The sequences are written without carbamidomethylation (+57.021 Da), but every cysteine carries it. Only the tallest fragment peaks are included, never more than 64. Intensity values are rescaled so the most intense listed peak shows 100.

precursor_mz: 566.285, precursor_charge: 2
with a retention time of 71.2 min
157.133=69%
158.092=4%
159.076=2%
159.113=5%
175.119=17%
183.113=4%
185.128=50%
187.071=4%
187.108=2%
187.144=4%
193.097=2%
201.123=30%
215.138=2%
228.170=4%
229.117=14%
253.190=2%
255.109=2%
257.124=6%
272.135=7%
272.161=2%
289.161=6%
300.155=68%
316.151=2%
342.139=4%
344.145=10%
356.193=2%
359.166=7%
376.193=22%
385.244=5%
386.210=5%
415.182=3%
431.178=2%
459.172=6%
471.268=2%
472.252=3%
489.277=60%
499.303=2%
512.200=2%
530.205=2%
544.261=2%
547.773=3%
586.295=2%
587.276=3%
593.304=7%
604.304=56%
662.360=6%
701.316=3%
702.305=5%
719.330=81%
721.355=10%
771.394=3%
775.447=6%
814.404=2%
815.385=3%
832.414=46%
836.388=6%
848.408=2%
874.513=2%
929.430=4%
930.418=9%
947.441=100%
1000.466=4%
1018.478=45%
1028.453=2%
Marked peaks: 175.119 = y1, 289.161 = y2, 376.193 = y3, 489.277 = y4, 604.304 = y5, 719.330 = y6, 832.414 = y7, 947.441 = y8, 1018.478 = y9, 185.128 = b2, 300.155 = b3, 158.092 = y1-NH3, 272.135 = y2-NH3, 359.166 = y3-NH3, 471.268 = y4-H2O, 472.252 = y4-NH3, 586.295 = y5-H2O, 587.276 = y5-NH3, 701.316 = y6-H2O, 702.305 = y6-NH3, 814.404 = y7-H2O, 815.385 = y7-NH3, 929.430 = y8-H2O, 930.418 = y8-NH3, 1000.466 = y9-H2O, 157.133 = a2, 272.161 = a3, 159.076 = AD-CO internal, 183.113 = LS-H2O internal, 187.071 = AD internal, 201.123 = LS internal, 229.117 = DL internal, 316.151 = DLS internal, 344.145 = DLD internal, 415.182 = ADLD internal, 431.178 = DDLS internal, 459.172 = DLDD internal
Rank 1: LADLDDLSNR - 99%
PTMs: none | Elemental formula: C46H78N14O19 | Monoisotopic mass: 1130.5568 Da | Backbone bonds with an ion: 9 of 9 | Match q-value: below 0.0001 | Organism: Ruegeria pomeroyi | Observed mass: 1130.555 Da | Order taken from the database: none

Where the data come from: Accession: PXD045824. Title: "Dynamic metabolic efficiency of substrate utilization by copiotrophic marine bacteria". Organisms in this study: Alteromonas macleodii and Ruegeria pomeroyi DSS-3. Recorded for this sample: strain: DSS-3; material: cells; medium: acetate. Protease: trypsin. Acquisition was done on Orbitrap Fusion.